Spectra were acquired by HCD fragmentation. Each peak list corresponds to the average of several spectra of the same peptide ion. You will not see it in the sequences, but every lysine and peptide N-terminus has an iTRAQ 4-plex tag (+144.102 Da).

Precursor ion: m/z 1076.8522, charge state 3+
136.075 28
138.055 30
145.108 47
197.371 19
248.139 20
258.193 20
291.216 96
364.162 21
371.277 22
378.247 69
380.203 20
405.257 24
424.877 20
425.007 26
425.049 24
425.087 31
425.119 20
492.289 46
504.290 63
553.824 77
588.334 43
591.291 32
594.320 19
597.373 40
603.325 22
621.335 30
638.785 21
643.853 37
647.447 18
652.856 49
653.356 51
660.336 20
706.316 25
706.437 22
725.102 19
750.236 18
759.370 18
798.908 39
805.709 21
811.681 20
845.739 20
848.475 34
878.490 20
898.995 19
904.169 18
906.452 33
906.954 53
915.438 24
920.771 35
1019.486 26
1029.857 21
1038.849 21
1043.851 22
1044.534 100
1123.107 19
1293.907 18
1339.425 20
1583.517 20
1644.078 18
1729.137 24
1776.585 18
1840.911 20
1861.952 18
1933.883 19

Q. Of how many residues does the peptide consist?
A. A total of 23 residues.

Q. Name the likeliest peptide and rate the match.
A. ILPEHNIDQDTNYEES[+79.9663]VKNENSK
ID confidence: 95%
Competing matches: none close

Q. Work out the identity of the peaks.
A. y1 +K 291.216; y2 +S 378.247; y3 +N 492.289; y4 +E 621.335; y6 2+ +KN 504.290; y7 2+ +V 553.824; b1 +I 258.193; b2 +L 371.277; b4 +PE 597.373; b6 +HN 848.475; b10 2+ 660.336; y4-H2O 603.325; y8-H3PO4 2+ 588.334; y9-H3PO4 2+ 652.856; y11-H3PO4 2+ 798.908; y13-H3PO4 2+ 906.452; b12-NH3 2+ 759.370; PEH internal 364.162; PEHNI internal 591.291; PEHNID internal 706.316; immonium Y 136.075; intact tag 145.108; y9-H3PO4 2+ iso1 653.356; y13-H3PO4 2+ iso1 906.954

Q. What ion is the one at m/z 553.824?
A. Peak m/z 553.824 -> y7 2+: the last 7 residues (VKNENSK), charge 2+.

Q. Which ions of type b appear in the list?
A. b1, b2, b4, b6 and b10.

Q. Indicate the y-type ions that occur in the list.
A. y1, y2, y3, y4, y6 and y7.